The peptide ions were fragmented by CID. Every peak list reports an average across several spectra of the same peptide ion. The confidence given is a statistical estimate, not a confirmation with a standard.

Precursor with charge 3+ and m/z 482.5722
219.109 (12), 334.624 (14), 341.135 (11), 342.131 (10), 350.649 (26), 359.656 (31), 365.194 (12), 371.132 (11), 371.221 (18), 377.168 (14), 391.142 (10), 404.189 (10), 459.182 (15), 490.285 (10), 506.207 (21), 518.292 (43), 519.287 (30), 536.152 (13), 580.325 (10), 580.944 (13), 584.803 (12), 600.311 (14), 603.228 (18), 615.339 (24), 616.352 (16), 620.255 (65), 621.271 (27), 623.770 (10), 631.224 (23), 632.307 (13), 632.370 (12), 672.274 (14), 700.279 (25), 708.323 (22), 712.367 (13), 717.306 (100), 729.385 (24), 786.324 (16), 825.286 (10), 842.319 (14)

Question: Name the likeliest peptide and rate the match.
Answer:
* KIEFPNPNEDSR, probability 0.99

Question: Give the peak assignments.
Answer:
y3: 377.168
y4: 506.207
y5: 620.255
y6: 717.306
b3: 371.221
b4: 518.292
b5: 615.339
b6: 729.385
b6(2+): 365.194
y5-NH3: 603.228
y6-NH3: 700.279
y6-NH3(2+): 350.649
b6-NH3: 712.367
PNE internal: 341.135
b4 M+1: 519.287
b5 M+1: 616.352

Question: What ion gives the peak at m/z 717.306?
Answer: The peak at m/z 717.306 belongs to y6, i.e. the last 6 residues (PNEDSR), charge 1+.

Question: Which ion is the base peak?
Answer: The identity of the m/z 717.306 peak is y6: the last 6 residues (PNEDSR), charge 1+.

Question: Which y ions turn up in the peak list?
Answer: y3, y4, y5 and y6.

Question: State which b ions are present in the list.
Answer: b3, b4, b5 and b6.